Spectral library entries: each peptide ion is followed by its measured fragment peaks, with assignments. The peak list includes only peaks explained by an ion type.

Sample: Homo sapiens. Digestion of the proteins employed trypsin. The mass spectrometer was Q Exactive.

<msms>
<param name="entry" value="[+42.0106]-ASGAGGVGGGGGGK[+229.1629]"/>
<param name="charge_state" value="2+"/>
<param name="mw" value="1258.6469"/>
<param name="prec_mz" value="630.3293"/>
<mz_array>114.055 115.050 145.060 183.076 186.087 198.087 201.086 216.098 229.093 230.170 240.097 243.109 258.108 273.119 311.134 329.145 368.156 376.275 386.166 425.177 433.297 443.188 473.291 490.318 547.339 604.360 661.382 718.403 817.469 874.493 931.515</mz_array>
<intensity_array>8 5 5 18 3 4 4 7 3 100 64 8 45 12 10 30 8 23 27 6 18 16 17 20 21 24 26 94 7 4 10</intensity_array>
<annotation>"b1" "internal GG" "internal SG" "b2-H2O" "internal GAG" "internal SGA-H2O" "b2" "internal SGA" "internal GGGG" "tag ion" "b3-H2O" "internal GAGG" "b3" "internal SGAG" "b4-H2O" "b4" "b5-H2O" "y1" "b5" "b6-H2O" "y2" "b6" "y3-NH3" "y3" "y4" "y5" "y6" "y7" "y8" "y9" "y10"</annotation>
</msms>
How sure: confident

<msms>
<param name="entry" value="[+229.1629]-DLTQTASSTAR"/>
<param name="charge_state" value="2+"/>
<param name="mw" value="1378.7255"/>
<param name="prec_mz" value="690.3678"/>
<mz_array>112.086 158.092 175.119 229.129 230.170 246.155 345.196 430.285 434.235 458.280 541.318 559.327 592.304 687.385 693.350 770.424 788.434 922.457 1035.543</mz_array>
<intensity_array>12 24 69 19 100 10 83 22 8 32 10 25 6 21 9 10 13 7 8</intensity_array>
<annotation>"imm. R-NH3" "y1-NH3" "y1" "y2-NH3" "tag ion" "y2" "b1" "a2" "y4" "b2" "b3-H2O" "b3" "y6" "b4" "y7" "b5-H2O" "b5" "y9" "y10"</annotation>
</msms>
How sure: confident